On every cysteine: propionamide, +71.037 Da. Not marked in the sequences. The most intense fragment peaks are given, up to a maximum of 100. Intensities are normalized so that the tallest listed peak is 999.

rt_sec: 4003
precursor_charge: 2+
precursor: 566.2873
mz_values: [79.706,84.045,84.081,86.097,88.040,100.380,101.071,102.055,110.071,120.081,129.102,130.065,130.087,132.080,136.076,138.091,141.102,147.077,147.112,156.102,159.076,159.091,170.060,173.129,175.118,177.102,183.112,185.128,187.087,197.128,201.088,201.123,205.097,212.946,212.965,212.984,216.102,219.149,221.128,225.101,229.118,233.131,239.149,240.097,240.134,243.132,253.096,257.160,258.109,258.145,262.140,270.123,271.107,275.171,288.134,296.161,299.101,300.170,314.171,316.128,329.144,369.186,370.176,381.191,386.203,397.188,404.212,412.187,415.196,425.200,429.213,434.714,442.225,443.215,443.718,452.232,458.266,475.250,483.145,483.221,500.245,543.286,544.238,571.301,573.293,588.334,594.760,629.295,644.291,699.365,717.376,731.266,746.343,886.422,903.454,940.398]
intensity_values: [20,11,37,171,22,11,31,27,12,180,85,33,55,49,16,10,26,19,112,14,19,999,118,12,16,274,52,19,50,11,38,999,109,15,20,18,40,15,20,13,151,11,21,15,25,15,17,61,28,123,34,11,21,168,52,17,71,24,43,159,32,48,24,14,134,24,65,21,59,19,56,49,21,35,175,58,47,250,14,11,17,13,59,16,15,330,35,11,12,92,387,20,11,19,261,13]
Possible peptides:
  DLWELAEQK (99%)
Modifications: none
Elemental formula: C51H78N12O17
Calculated monoisotopic mass: 1130.5608 Da
Precursor mass error: -0.7 ppm
Explained intensity: 75%
Bonds covered: 7 of 8
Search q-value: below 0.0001
Organism: Bos taurus
Neutral mass: 1130.560 Da
Order not shown by the fragments: D1-L2
What each peak is: 159.091 immonium W; 201.123 a2; 717.376 y6; 588.334 y5; 903.454 y7; 475.250 y4; 443.718 y7-17^2; 86.097 immonium L/I; 275.171 y2; 316.128 WE internal; 229.118 b2; 386.203 y3-18; 258.145 y2-17; 147.112 y1; 699.365 y6-18; 129.102 y1-18; 404.212 y3; 257.160 y2-18; 544.238 b4; 415.196 b3; 452.232 y7^2; 429.213 LWE internal; 130.087 y1-17; 288.134 WE-28 internal; 314.171 ELA internal; 201.088 AE internal; 84.081 immonium K-17; 443.215 ELAE internal; 329.144 AEQ internal; 101.071 immonium Q; 258.109 EQ internal; 102.055 immonium E; 300.170 LW internal; 397.188 b3-18; 88.040 a1; 442.225 LAEQ internal; 886.422 y7-17; 185.128 LA internal; 296.161 ELA-18 internal; 243.132 EL internal; 240.097 EQ-18 internal; 84.045 immonium E-18

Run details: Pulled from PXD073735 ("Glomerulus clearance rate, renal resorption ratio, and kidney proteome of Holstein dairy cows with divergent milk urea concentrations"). The sample was obtained from Bos taurus. Conditions of this sample: strain: German Holstein; material: kidney cortex and medulla; medium: total mixed ration, 15% crude protein. Proteolysis was carried out with trypsin. MS instrument: Q Exactive HF.